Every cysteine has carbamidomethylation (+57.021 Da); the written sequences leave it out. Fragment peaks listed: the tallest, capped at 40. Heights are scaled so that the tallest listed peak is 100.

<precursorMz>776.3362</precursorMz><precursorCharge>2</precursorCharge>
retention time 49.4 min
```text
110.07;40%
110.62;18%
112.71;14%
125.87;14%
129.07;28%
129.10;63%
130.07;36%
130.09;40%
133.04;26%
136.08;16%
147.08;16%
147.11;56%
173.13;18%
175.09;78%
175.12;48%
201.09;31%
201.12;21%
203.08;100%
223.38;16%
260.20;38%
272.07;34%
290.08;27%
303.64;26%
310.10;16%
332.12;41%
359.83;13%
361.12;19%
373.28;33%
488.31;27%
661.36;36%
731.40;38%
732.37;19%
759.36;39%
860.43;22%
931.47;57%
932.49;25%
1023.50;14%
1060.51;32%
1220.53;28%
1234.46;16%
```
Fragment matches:
m/z 129.10: y1-H2O
m/z 130.09: y1-NH3
m/z 133.04: Imm-C(cam)
m/z 147.11: y1
m/z 175.09: a2
m/z 201.09: internal AE
m/z 203.08: b2
m/z 260.20: y2
m/z 272.07: internal EC-H2O
m/z 290.08: internal EC
m/z 332.12: b3
m/z 361.12: internal AEC
m/z 373.28: y3
m/z 488.31: y4
m/z 731.40: y6
m/z 860.43: y7
m/z 931.47: y8
m/z 1060.51: y9
m/z 1220.53: y10
Best match: MAECEAENEDLLK
ID confidence: 0.99
Matched intensity: 62% | Organism: Homo sapiens | Observed mass: 1550.658 Da

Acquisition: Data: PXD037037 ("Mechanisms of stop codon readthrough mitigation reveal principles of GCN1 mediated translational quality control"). Species in the dataset: Caenorhabditis elegans and Homo sapiens. Proteolysis was carried out with trypsin. Instrument: Q Exactive HF; fragmentation: HCD.